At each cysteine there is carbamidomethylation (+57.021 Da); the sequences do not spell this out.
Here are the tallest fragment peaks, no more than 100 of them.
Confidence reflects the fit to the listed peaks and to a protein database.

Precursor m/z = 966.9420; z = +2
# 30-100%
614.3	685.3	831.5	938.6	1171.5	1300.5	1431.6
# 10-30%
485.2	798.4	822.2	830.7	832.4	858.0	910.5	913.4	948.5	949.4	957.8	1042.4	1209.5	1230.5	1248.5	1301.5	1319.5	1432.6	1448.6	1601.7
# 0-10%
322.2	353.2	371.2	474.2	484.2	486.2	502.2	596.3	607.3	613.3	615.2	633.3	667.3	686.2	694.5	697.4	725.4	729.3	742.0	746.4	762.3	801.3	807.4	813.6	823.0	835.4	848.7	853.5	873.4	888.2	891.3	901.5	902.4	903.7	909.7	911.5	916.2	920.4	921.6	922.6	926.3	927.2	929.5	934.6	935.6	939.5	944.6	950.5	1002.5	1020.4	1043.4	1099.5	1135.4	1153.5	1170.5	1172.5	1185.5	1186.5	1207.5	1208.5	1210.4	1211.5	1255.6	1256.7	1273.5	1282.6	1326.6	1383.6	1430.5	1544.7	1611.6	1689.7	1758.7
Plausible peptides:
* MSLGIMEEEDLAEYFR - 99%
PTMs: none
Formula: C84H129N19O29S2
Mass error: +2.6 ppm
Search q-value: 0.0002
Stretches of unproven order: none
Explained peaks: 322.2 = y2 | 371.2 = b4-H2O | 474.2 = a5 | 484.2 = b5-H2O | 485.2 = y3 | 486.2 = y3 iso1 | 502.2 = b5 | 596.3 = y4-H2O | 614.3 = y4 | 633.3 = b6 | 667.3 = y5-H2O | 685.3 = y5 | 686.2 = y5 iso1 | 762.3 = b7 | 798.4 = y6 | 801.3 = y13++ | 858.0 = y14++ | 873.4 = b8-H2O | 891.3 = b8 | 901.5 = y15++ | 913.4 = y7 | 957.8 = p-H2O++ | 1002.5 = b9-H2O | 1020.4 = b9 | 1042.4 = y8 | 1043.4 = y8 iso1 | 1135.4 = b10 | 1153.5 = y9-H2O | 1171.5 = y9 | 1172.5 = y9 iso1 | 1230.5 = b11-H2O | 1248.5 = b11 | 1282.6 = y10-H2O | 1300.5 = y10 | 1319.5 = b12 | 1430.5 = b13-H2O | 1431.6 = y11 | 1432.6 = y11 iso1 | 1448.6 = b13 | 1544.7 = y12 | 1601.7 = y13 | 1611.6 = b14 | 1758.7 = b15

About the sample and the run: Which instrument and fragmentation? Orbitrap Fusion ETD and CID. MS2 resolution: low (0.5 m/z tolerance). No biological sample was used; the peptides were synthesised.